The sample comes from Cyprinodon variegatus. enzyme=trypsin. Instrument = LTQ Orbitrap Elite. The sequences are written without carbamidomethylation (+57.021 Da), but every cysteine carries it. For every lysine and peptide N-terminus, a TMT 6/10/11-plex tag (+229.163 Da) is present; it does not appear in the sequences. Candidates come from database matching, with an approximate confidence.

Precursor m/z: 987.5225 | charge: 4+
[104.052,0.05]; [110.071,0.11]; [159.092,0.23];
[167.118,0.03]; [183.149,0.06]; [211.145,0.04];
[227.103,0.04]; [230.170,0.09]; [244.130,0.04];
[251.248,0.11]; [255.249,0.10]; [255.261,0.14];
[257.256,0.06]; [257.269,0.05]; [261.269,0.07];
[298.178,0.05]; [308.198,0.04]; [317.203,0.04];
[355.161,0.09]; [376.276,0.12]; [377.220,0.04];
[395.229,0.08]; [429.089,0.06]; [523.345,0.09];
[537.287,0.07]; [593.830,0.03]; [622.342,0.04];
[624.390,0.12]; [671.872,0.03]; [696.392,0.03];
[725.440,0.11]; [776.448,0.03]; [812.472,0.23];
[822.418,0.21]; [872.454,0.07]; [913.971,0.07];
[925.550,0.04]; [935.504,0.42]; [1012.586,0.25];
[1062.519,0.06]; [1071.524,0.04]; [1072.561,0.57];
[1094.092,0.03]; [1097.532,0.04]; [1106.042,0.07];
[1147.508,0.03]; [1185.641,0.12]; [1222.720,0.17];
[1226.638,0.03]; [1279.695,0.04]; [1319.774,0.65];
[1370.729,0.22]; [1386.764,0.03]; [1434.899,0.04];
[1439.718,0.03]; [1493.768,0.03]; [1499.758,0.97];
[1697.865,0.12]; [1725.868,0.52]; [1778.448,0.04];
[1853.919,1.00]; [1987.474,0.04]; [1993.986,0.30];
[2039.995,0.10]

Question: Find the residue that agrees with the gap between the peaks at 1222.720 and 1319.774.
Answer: The two peaks differ by 97.054; this matches proline (P), residue mass 97.053.

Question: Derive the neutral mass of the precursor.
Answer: 3946.061 Da, from (m/z − 1.00728) × 4.

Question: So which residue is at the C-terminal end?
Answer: Lysine (K)

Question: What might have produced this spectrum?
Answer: SFATDAIHIGQEPEQWTSMAVVPPISLSTTFK (99%)

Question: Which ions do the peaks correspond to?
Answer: 104.052 imm(M) | 110.071 imm(H) | 159.092 imm(W) | 183.149 PI-CO internal | 211.145 PI internal | 227.103 EP internal | 230.170 whole tag | 298.178 PIS internal | 308.198 PPI internal | 317.203 b1 | 355.161 QEP internal | 376.276 y1 | 395.229 PPIS internal | 523.345 y2 | 624.390 y3 | 725.440 y4 | 812.472 y5 | 822.418 b6 | 925.550 y6 | 935.504 b7 | 1012.586 y7 | 1062.519 b17-NH3²⁺ | 1072.561 b8 | 1106.042 b18-NH3²⁺ | 1185.641 b9 | 1222.720 y9 | 1319.774 y10 | 1370.729 b11 | 1499.758 b12 | 1697.865 y29-H2O²⁺ | 1725.868 b14 | 1853.919 b15 | 2039.995 b16

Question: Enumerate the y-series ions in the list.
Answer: y1, y2, y3, y4, y5, y6, y7, y9 and y10.

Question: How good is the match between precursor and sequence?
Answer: The m/z should be 987.5221 in theory, so the error is +0.4 ppm.

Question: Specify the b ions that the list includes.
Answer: b1, b6, b7, b8, b9, b11, b12, b14, b15 and b16.

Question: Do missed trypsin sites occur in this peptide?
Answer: The peptide contains none.